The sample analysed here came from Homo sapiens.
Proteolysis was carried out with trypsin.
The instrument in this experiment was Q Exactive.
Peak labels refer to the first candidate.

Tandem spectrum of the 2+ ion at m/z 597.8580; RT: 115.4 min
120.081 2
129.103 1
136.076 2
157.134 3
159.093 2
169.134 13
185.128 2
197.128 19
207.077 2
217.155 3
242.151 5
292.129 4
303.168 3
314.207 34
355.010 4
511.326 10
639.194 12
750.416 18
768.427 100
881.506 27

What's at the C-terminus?
Valine, V.

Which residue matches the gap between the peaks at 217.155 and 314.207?
The difference is 97.052, which corresponds to proline (P), residue mass 97.053.

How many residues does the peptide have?
The peptide has 12 residues.

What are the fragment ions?
217.155	y2 +VV
314.207	y3 +P
185.128	b2 +AL
242.151	b3 +G
511.326	b6 +LGV
768.427	b8 +EQ
881.506	b9 +L
750.416	b8-18
157.134	a2
169.134	internal-PV-28
197.128	internal-PV

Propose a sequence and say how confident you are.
{"ALGLGVEQLPVV": 0.99}

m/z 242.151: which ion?
The peak at m/z 242.151 is b3: the first 3 residues (ALG), charge 1+.

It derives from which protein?
Fatty acid synthase (FASN, P49327), residues 902 to 913.

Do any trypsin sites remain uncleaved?
None were missed.

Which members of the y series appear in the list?
y2 and y3.